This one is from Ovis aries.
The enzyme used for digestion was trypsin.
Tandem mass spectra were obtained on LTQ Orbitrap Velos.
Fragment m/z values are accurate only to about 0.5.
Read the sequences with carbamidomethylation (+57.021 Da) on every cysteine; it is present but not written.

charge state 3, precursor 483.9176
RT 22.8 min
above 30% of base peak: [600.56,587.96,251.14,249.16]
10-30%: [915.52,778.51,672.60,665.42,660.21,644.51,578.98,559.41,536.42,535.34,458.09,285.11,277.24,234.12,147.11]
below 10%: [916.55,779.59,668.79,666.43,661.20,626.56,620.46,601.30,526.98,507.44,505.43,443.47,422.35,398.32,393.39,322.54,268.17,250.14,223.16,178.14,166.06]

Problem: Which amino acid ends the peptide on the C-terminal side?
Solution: Lysine, written K.

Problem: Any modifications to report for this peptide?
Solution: Nope.

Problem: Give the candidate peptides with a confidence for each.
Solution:
1. IHFHHIENFQK (prob. 99%)

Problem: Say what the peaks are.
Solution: 251.14: b2, 600.56: y9++, 665.42: y5, 778.51: y6, 915.52: y7, 535.34: b4, 458.09: b7++ or y7++, 147.11: y1, 526.98: y8++, 666.43: y5 isotope, 422.35: y3, 223.16: a2, 398.32: b3, 916.55: y7 isotope, 268.17: b4++, 507.44: a4, 668.79: y10++, 393.39: b6++, 779.59: y6 isotope

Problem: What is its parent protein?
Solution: Cholesterol side-chain cleavage enzyme, mitochondrial (CYP11A1, P79202), residues 74 to 84 (not unique: other genes encoding it, 1).

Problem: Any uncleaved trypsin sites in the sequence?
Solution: No.

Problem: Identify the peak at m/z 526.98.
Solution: The identity of the m/z 526.98 peak is y8++: the last 8 residues (HHIENFQK), charge 2+.